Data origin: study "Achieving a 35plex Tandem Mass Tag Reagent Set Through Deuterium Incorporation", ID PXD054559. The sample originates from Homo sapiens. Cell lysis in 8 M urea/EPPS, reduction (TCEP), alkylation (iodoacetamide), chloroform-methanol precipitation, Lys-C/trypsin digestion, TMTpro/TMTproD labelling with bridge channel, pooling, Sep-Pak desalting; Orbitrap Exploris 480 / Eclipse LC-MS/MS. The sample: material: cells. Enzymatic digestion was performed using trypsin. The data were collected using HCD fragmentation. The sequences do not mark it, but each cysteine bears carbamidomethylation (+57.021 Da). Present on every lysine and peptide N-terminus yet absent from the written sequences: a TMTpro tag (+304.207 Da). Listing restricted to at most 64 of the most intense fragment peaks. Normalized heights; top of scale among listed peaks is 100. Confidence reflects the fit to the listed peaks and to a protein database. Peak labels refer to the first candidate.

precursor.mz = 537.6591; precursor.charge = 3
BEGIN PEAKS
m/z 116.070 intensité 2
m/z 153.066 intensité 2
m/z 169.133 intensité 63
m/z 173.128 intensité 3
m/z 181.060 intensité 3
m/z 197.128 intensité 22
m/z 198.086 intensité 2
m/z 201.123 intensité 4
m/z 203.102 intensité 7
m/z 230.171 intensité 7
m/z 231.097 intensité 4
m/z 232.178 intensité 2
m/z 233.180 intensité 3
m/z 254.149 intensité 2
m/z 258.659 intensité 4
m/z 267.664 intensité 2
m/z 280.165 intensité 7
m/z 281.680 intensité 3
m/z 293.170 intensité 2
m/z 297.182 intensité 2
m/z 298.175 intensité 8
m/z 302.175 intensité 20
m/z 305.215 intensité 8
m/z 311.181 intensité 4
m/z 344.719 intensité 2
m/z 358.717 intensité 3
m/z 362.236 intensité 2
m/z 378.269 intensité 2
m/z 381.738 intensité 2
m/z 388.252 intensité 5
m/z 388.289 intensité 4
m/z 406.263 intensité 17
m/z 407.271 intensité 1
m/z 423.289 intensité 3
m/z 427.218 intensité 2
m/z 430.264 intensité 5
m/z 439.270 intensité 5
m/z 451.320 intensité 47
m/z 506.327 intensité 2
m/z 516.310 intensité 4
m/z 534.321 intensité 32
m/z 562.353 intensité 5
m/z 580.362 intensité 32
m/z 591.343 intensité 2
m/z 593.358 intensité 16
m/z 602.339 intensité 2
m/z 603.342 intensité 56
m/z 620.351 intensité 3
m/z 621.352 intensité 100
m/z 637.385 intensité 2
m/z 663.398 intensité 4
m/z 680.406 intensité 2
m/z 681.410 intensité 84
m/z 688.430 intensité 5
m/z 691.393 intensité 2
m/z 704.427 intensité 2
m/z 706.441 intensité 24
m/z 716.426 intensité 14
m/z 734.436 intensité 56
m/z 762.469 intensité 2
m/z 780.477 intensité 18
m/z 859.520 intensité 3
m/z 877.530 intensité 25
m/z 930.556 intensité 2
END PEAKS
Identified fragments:
169.13: PV-CO internal
173.13: SL-CO internal
197.13: PV internal
201.12: SL internal
203.10: TE-CO internal
231.10: TE internal
280.17: SLP-H2O internal
281.68: y(2)-H2O^2+
298.18: SLP internal
305.22: whole tag
378.27: a(1)
381.74: y(4)-H2O^2+
406.26: b(1)
427.22: PVTE internal
430.26: y(5)-H2O^2+
439.27: y(5)^2+
451.32: y(1)
506.33: a(2)
516.31: b(2)-H2O
534.32: b(2)
562.35: y(2)-H2O
580.36: y(2)
593.36: a(3)
603.34: b(3)-H2O
621.35: b(3)
663.40: y(3)-H2O
681.41: y(3)
706.44: a(4)
716.43: b(4)-H2O
734.44: b(4)
762.47: y(4)-H2O
780.48: y(4)
859.52: y(5)-H2O
877.53: y(5)
930.56: b(6)
Top hit: TQSLPVTEK - 99%
Modifications: only the fixed ones | Molecular formula: C59[13C]14H125N13[15N]4O22 | Precursor error: +1.1 ppm | Matched intensity: 88% | Backbone bonds with an ion: 8 of 8 | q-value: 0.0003 | From protein: Anillin (ANLN, Q9NQW6)